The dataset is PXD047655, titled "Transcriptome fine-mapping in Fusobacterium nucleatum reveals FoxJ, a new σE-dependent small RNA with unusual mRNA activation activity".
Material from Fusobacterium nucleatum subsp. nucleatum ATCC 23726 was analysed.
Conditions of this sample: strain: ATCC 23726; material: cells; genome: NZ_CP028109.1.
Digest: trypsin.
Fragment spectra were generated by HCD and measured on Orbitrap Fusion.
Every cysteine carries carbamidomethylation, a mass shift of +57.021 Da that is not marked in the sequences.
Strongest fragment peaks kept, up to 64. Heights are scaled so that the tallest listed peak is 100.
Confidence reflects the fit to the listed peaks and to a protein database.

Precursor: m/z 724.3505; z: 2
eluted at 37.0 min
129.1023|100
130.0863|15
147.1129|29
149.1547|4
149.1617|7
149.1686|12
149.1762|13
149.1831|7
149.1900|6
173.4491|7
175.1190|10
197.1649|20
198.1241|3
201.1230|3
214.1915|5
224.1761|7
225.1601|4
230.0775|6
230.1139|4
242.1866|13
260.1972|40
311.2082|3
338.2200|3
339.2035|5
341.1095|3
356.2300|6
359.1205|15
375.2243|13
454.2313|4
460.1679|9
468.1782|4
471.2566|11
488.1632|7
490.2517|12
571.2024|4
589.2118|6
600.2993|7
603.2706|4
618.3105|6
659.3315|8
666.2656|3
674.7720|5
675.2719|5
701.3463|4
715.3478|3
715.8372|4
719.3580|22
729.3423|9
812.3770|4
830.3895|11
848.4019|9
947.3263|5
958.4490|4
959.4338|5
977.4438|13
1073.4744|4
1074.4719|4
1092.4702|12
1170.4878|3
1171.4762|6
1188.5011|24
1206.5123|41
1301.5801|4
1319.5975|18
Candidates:
1) KINDEETQDDLK - confident
Mods: none
Elemental formula: C59H98N16O26
Precursor error: +1.8 ppm
Explained intensity: 79%
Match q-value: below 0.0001
Protein: ParB/Sulfiredoxin domain-containing protein (HMPREF0397_1791, D5RF06)
Precursor neutral mass: 1446.686 Da
Order taken from the database: none
Peak annotations: y1-H2O at 129.1023, y10 at 1206.5123, y2 at 260.1972, y1 at 147.1129, b10 at 1188.5011, y6 at 719.3580, y11 at 1319.5975, y1-NH3 at 130.0863, internal-NDE at 359.1205, b2 at 242.1866, y8 at 977.4438, y3 at 375.2243, y9 at 1092.4702, y4 at 490.2517, b4 at 471.2566, b7 at 830.3895, internal-TQDD at 460.1679, y7 at 848.4019, b6 at 729.3423, b5 at 600.2993, b2-H2O at 224.1761, internal-NDEE at 488.1632, y5 at 618.3105, internal-ND at 230.0775, b10-NH3 at 1171.4762, b3 at 356.2300, a2 at 214.1915, b3-NH3 at 339.2035, y8-H2O at 959.4338, b8 at 958.4490, b9 iso1 at 1074.4719, b11 at 1301.5801, y6-H2O at 701.3463, internal-TQ at 230.1139, b7-H2O at 812.3770, b4-NH3 at 454.2313, b9 at 1073.4744, parent-NH3++ at 715.8372, b2-NH3 at 225.1601, parent-H2O++ at 715.3478, b3-H2O at 338.2200, internal-NDE-H2O at 341.1095, b10-H2O at 1170.4878